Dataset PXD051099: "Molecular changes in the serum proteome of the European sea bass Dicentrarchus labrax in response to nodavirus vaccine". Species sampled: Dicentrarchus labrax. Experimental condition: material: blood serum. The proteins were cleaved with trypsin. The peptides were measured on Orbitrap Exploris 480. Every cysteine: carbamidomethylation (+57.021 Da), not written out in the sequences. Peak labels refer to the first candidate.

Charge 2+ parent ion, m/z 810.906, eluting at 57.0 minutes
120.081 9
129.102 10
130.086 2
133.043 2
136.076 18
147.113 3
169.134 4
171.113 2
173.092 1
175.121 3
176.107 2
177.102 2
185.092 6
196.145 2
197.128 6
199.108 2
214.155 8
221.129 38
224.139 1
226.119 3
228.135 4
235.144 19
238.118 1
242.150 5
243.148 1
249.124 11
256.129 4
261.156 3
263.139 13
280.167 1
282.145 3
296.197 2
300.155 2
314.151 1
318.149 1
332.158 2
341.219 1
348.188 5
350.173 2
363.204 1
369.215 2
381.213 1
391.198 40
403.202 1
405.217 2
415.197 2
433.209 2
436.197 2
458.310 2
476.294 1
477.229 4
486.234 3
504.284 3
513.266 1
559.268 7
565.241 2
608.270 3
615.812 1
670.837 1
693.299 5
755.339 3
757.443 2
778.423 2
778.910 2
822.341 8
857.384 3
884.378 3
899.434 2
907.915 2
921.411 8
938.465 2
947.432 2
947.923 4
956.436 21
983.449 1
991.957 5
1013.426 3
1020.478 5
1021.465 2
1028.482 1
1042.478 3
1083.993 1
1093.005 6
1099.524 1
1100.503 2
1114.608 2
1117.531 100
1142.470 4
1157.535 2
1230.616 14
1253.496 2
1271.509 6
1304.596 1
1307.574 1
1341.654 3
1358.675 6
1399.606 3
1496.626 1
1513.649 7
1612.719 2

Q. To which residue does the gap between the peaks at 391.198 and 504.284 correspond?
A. That is a gap of 113.086, so it matches leucine or isoleucine (L/I) (residue mass 113.084).

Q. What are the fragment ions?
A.
  133.043 imm C(cam)
  136.076 imm Y
  169.134 int(PV-28)
  175.121 y1
  197.128 int(PV)
  214.155 int(QL-28)
  228.135 int(VQ)
  235.144 a2
  242.150 int(QL)
  263.139 b2
  296.197 int(PVV)
  341.219 int(VQL)
  363.204 a3
  391.198 b3
  436.197 y3
  504.284 b4
  559.268 y9^2
  565.241 y4
  615.812 y10^2
  670.837 y11-18^2
  693.299 y5
  822.341 y6
  921.411 y7
  1020.478 y8
  1099.524 y9-18
  1100.503 y9-17
  1117.531 y9
  1230.616 y10
  1341.654 y11-17
  1358.675 y11

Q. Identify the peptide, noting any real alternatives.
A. {"YVQLPVVEQETCR": "99%"}
Probably co-isolated: TFTTAPTTVNKEEEEFMESNK/3 at m/z 811.71, with y1 147.113, b2 249.124, y2 261.156, y3 348.188, b3 350.173, y4 477.229, y5 608.270, y6 755.339, y7 884.378, y8 1013.426, y9 1142.470, y10 1271.509, y11 1399.606, y12 1513.649, y13 1612.719